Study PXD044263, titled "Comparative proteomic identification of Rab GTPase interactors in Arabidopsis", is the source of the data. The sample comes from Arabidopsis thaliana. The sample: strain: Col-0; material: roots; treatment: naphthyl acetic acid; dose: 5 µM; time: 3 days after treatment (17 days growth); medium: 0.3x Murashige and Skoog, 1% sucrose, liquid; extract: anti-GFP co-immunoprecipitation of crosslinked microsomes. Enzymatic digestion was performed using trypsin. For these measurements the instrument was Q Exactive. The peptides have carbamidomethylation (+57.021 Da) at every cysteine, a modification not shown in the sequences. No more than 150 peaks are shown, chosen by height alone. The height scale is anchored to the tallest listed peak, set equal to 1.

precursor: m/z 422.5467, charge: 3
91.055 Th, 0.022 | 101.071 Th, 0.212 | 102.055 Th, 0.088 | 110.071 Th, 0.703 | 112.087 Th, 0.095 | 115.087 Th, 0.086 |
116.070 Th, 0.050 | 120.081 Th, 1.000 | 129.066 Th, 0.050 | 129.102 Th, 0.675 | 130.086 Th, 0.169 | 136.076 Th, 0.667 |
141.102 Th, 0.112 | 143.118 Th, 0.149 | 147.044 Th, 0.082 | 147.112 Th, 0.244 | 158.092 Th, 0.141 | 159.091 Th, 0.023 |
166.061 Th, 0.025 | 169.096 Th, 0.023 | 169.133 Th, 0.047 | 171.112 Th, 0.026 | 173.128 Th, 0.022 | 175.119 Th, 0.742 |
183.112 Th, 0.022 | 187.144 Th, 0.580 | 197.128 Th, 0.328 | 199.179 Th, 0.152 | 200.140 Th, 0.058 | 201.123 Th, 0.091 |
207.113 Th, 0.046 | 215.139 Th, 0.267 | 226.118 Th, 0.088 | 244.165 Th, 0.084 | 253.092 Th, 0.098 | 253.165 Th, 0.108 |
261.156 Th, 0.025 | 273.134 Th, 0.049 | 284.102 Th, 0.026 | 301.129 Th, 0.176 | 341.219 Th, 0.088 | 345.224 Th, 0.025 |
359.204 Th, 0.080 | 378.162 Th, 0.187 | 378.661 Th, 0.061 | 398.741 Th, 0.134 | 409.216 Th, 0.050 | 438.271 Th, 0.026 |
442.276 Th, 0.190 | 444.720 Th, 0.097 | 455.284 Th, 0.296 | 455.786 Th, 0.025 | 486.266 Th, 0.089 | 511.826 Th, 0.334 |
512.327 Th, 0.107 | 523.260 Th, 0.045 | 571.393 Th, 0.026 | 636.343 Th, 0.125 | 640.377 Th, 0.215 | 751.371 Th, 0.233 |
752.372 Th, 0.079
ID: TLYHDLNAYR
ID confidence: confident, 99%
Calculated monoisotopic mass: 1264.6200 Da
Mass error: -1.4 ppm
Order not fixed by the main ion series: T1-L2, A8-Y9
Marked peaks:
y1: 175.12
immonium H: 110.07
immonium Y: 136.08
a2: 187.14
b2-H2O: 197.13
b2: 215.14
y6: 751.37
int(YH): 301.13
y1-NH3: 158.09
y5: 636.34
int(HD): 253.09
y7 2+: 444.72
immonium R-NH3: 112.09
y6 iso1: 752.37
y3: 409.22
int(YH-CO): 273.13
y4: 523.26